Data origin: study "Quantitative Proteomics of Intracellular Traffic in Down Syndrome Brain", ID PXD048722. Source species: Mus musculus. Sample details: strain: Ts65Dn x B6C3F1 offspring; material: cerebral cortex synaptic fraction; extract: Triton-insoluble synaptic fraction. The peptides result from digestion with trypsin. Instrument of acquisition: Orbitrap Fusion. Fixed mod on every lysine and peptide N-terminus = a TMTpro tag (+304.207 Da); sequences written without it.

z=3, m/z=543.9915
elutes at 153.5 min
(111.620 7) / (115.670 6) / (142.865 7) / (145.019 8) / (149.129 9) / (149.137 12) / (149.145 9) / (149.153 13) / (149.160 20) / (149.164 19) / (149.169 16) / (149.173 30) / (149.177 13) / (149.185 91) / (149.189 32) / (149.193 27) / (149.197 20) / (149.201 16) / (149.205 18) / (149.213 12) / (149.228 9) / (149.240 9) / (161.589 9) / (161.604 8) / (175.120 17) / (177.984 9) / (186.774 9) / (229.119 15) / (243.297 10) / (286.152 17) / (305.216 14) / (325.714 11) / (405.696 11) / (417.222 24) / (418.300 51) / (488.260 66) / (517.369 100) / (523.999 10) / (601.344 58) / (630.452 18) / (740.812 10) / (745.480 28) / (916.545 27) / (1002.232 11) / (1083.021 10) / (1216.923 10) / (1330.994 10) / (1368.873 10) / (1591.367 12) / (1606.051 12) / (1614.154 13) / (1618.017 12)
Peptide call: LVLDGNLLANQR
Posterior probability: 0.99
Modifications: only the fixed ones | Calculated mass: 1628.9534 Da | Precursor mass error: -0.5 ppm | Share of listed intensity explained: 41% | Bond coverage: 9 of 11 | Organism: Mus musculus
Fragment annotation:
175.120: y1
286.152: y2-NH3
305.216: cleaved tag
417.222: y3
418.300: b1
488.260: y4
517.369: b2
601.344: y5
630.452: b3
745.480: b4
916.545: b6